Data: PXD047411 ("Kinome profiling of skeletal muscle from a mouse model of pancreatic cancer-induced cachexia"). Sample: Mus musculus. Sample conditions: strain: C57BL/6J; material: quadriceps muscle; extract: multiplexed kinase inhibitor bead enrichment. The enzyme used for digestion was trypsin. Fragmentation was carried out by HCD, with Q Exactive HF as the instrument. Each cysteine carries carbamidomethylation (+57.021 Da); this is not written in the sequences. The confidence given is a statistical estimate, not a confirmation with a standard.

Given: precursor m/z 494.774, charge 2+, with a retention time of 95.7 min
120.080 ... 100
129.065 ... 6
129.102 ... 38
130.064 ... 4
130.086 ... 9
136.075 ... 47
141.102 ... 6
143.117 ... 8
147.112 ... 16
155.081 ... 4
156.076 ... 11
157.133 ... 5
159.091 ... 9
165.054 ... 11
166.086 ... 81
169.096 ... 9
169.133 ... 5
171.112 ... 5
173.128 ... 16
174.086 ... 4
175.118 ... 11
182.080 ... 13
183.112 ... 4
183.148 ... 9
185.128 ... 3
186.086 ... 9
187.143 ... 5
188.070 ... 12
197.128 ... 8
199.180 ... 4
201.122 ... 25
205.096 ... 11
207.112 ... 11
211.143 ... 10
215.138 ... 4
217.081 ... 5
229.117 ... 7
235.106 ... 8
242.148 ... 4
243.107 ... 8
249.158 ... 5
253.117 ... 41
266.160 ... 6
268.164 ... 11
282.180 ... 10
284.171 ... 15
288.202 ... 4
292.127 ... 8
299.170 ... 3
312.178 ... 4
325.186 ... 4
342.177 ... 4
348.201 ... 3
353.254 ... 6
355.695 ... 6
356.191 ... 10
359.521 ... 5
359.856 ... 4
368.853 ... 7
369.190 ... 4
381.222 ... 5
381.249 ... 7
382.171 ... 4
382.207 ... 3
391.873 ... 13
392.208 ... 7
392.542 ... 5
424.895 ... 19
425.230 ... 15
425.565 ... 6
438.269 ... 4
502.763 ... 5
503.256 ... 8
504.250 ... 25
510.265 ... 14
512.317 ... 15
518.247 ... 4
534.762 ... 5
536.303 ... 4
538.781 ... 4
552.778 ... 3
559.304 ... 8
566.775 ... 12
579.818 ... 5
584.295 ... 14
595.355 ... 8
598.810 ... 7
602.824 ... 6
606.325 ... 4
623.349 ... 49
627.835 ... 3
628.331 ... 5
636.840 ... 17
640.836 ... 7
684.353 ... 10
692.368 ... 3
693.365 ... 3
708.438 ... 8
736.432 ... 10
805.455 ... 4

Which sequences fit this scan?
LPAVGGQLSF - firm, 99%

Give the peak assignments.
Imm-F (120.080) | y_1+ (166.086) | a_2+ (183.148) | b_2+ (211.143) | y_2-H2O+ (235.106) | internal GGQ (243.107) | y_2+ (253.117) | internal PAV (268.164) | b_3+ (282.180) | internal GQL (299.170) | internal PAVG (325.186) | internal VGGQ (342.177) | a_4+ (353.254) | internal GGQL (356.191) | b_4+ (381.249) | internal PAVGG (382.207) | b_5+ (438.269) | internal PAVGGQ (510.265) | a_7+ (595.355) | b_7-NH3+ (606.325) | b_7+ (623.349) | a_8+ (708.438) | b_8+ (736.432) | b_9-H2O+ (805.455)

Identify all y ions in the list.
y1 and y2.